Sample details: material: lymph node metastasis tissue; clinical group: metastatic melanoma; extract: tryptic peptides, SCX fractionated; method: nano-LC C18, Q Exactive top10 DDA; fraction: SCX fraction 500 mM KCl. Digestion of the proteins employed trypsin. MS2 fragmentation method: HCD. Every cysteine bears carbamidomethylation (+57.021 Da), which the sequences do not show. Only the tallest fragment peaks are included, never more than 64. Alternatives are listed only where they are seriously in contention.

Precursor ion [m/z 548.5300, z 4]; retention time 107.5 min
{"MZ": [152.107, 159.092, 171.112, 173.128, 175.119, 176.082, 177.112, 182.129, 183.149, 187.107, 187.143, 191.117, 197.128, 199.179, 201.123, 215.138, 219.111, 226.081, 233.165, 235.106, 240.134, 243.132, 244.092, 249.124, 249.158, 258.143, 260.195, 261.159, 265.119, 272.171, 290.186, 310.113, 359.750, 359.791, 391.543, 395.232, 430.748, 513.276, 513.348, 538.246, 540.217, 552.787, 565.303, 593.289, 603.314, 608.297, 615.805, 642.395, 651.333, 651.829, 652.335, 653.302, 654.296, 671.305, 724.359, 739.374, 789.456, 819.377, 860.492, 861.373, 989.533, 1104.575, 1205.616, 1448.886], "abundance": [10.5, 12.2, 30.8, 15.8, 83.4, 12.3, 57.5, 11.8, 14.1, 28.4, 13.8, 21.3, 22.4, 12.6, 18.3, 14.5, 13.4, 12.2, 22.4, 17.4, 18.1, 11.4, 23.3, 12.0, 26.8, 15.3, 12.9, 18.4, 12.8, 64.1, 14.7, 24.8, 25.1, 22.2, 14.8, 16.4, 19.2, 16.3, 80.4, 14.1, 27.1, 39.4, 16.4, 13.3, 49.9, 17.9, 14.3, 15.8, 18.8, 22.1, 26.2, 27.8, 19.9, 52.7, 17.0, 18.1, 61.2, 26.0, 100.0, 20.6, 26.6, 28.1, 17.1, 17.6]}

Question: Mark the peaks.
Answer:
175.12	y(1)+
272.17	y(2)+
513.35	y(4)+
642.40	y(5)+
789.46	y(6)+
395.23	y(6)++
860.49	y(7)+
430.75	y(7)++
989.53	y(8)+
1104.58	y(9)+
552.79	y(9)++
1205.62	y(10)+
603.31	y(10)++
651.83	y(11)++
310.11	b(3)+
671.31	b(6)+
540.22	b(5)-H2O+
653.30	b(6)-H2O+
187.14	TL-CO internal
191.12	FA-CO internal
197.13	TL-H2O internal
215.14	TL internal
219.11	FA internal
233.17	LF-CO internal
240.13	EK-H2O internal
258.14	EK internal
261.16	LF internal
652.34	y(11)++ isotope

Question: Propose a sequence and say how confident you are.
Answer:
1) DGHFTLFAPTN(+0.98)EAFEKLPR (confidence 95%)

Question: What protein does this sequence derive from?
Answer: Periostin (POSTN, Q15063), residues 266 to 284.

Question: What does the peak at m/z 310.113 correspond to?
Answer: The ion at m/z 310.113 is b(3)+, corresponding to the first 3 residues (DGH), charge 1+.